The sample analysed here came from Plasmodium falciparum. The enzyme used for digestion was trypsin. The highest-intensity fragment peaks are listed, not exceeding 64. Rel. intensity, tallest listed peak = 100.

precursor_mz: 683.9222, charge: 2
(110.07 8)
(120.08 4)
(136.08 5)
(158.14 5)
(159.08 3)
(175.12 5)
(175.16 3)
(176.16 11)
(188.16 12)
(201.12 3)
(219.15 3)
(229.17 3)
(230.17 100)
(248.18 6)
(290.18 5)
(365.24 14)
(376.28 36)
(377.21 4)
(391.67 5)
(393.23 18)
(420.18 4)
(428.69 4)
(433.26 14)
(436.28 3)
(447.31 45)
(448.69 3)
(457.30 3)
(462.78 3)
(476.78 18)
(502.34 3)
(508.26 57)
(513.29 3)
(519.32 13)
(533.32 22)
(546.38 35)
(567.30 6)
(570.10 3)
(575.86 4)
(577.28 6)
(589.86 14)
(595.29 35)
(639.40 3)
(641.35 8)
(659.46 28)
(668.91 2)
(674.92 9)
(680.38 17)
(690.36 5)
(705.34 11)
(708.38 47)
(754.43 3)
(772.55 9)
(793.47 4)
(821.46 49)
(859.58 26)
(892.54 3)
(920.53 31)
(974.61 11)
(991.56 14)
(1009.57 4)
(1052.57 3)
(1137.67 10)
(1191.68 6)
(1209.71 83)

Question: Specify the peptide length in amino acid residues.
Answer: 8 amino acid residues.

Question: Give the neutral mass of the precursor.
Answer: It comes to 1365.830 Da, via (m/z − 1.00728) × 2.

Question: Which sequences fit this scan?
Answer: (tmt)-YDSIIVAK(tmt) 0.99

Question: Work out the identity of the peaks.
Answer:
| m/z | ion |
|---|---|
| 230.17 | cleaved tag |
| 508.26 | b2 |
| 821.46 | b5 |
| 708.38 | b4 |
| 447.31 | y2 |
| 376.28 | y1 |
| 546.38 | y3 |
| 595.29 | b3 |
| 920.53 | b6 |
| 659.46 | y4 |
| 859.58 | y6 |
| 393.23 | b1 |
| 680.38 | a4 |
| 991.56 | b7 |
| 365.24 | a1 |
| 974.61 | y7 |
| 772.55 | y5 |
| 674.92 | precursor-H2O 2+ |
| 577.28 | b3-H2O |
| 567.30 | a3 |
| 136.08 | Imm-Y |
| 690.36 | b4-H2O |
| 793.47 | a5 |
| 201.12 | int(SI) |
| 892.54 | a6 |